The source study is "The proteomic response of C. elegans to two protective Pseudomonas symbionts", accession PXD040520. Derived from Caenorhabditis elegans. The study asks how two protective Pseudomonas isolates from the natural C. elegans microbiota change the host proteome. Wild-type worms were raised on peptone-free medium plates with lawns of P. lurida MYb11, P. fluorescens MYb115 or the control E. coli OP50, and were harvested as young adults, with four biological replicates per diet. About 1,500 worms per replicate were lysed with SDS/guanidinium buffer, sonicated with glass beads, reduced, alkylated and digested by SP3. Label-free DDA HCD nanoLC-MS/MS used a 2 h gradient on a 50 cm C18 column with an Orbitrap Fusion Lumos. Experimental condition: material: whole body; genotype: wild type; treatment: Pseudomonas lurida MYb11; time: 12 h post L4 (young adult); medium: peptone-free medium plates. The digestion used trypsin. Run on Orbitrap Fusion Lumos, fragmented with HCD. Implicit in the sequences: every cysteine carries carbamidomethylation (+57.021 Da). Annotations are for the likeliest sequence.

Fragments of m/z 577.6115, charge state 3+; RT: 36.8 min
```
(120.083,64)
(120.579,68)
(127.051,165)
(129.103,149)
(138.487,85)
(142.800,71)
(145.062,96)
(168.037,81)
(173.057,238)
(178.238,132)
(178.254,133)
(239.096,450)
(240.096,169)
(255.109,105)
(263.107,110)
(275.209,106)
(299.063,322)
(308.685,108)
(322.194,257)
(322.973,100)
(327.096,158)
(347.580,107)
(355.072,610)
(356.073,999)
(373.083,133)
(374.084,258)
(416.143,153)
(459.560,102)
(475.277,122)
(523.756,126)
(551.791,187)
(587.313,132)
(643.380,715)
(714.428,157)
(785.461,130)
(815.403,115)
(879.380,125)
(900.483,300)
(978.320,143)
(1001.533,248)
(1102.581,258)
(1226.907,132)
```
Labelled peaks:
| m/z | ion |
|---|---|
| 275.209 | y2 +KK |
| 643.380 | y6 |
| 322.194 | y6²⁺ |
| 785.461 | y8 +AA |
| 900.483 | y9 +D |
| 1001.533 | y10 +T |
| 1102.581 | y11 +T |
| 551.791 | y11²⁺ |
| 587.313 | y12²⁺ +A |
| 173.057 | b2 +GD |
| 416.143 | b5 +GDA |
| 129.103 | y1-H2O |
| 327.096 | b4-H2O |
| 145.062 | a2 |
Plausible peptides:
* GDGDAAAATTDAAPAAEKK 0.99
PTMs: none
Calculated monoisotopic mass: 1729.8119 Da
Precursor mass error: +0.5 ppm
Share of listed intensity explained: 37%
Observed mass: 1729.813 Da